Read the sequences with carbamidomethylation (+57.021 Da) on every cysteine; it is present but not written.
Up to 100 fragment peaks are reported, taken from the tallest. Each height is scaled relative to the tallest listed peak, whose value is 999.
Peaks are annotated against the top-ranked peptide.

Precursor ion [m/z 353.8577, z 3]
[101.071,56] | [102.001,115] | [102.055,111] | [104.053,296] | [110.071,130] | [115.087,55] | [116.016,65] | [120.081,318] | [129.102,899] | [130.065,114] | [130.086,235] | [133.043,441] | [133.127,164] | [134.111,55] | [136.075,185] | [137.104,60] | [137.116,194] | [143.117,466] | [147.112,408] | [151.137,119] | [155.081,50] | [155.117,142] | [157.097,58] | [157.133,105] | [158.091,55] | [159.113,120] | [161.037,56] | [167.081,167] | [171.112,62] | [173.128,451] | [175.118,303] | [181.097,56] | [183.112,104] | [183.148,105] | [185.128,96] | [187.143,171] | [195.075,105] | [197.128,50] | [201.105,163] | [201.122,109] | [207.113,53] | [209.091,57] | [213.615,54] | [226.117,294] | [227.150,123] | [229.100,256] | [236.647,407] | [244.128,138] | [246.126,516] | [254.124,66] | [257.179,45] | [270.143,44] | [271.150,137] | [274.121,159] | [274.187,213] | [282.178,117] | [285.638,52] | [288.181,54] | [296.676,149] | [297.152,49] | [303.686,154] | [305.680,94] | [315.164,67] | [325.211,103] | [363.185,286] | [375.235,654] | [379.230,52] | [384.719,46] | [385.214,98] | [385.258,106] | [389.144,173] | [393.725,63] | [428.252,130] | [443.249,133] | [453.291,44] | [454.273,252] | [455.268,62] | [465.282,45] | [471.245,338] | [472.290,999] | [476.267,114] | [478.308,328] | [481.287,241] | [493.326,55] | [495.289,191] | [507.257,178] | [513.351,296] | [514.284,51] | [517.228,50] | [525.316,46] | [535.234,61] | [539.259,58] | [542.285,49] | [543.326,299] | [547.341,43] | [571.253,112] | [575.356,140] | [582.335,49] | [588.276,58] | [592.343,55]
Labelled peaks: 175.12 (y1) | 274.19 (y2) | 375.24 (y3) | 472.29 (y4) | 236.65 (y4²⁺) | 543.33 (y5) | 393.73 (y7²⁺) | 274.12 (b2) | 389.14 (b3) | 588.28 (b5) | 158.09 (y1-NH3) | 454.27 (y4-H2O) | 455.27 (y4-NH3) | 525.32 (y5-H2O) | 384.72 (y7-H2O²⁺) | 385.21 (y7-NH3²⁺) | 571.25 (b5-NH3) | 285.64 (b5-H2O²⁺) | 133.04 (a1) | 246.13 (a2) | 270.14 (int APT) | 315.16 (int DKA)
Call: CLDKAPTVR
Assignment confidence: 99%
Modifications: only the fixed ones
Calculated monoisotopic mass: 1058.5543 Da
Share of listed intensity explained: 31%
Bond coverage: 7 of 8
Organism: Homo sapiens
Observed mass: 1058.551 Da
Order taken from the database: C1-L2

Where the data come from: This one is from Homo sapiens. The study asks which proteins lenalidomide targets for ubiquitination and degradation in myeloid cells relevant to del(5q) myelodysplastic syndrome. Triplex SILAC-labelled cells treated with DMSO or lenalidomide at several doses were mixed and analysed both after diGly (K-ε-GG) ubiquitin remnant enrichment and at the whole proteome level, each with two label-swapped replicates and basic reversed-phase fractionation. Sample details: extract: whole proteome; method: triplex SILAC (light/medium/heavy), basic reversed-phase fractionation, Q Exactive; silac mix: light lenalidomide 1 uM, medium lenalidomide 10 uM, heavy DMSO; fraction: 16. Protein digestion was performed with trypsin. The fragments were produced by HCD.